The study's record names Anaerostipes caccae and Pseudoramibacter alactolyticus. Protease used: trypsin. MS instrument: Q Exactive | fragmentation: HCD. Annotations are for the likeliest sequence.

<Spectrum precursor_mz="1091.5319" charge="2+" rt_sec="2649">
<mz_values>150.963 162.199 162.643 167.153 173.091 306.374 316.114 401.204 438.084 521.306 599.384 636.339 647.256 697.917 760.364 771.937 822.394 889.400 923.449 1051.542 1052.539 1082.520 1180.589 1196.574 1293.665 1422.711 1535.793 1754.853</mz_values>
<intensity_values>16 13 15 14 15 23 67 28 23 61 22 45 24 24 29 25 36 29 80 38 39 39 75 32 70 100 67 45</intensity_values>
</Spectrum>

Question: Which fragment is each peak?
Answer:
* 521.31 = y5+
* 636.34 = y6+ +D
* 822.39 = y8+ +GE
* 923.45 = y9+ +T
* 1051.54 = y10+ +K
* 1180.59 = y11+ +E
* 1293.67 = y12+ +L
* 1422.71 = y13+ +E
* 1535.79 = y14+ +L
* 316.11 = b3+ +AED
* 760.36 = b7+
* 889.40 = b8+ +E
* 173.09 = a2+
* 1082.52 = precursor-H2O++
* 1052.54 = y10+ M+1

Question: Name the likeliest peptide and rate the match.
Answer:
1. AEDLSMLELEKTGEDGAFVK 99%

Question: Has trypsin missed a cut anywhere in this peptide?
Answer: 1, namely after K11.

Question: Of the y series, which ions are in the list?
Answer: y5, y6, y8, y9, y10, y11, y12, y13 and y14.

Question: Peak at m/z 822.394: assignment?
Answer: For m/z 822.394, the assignment is y8+: the last 8 residues (GEDGAFVK), charge 1+.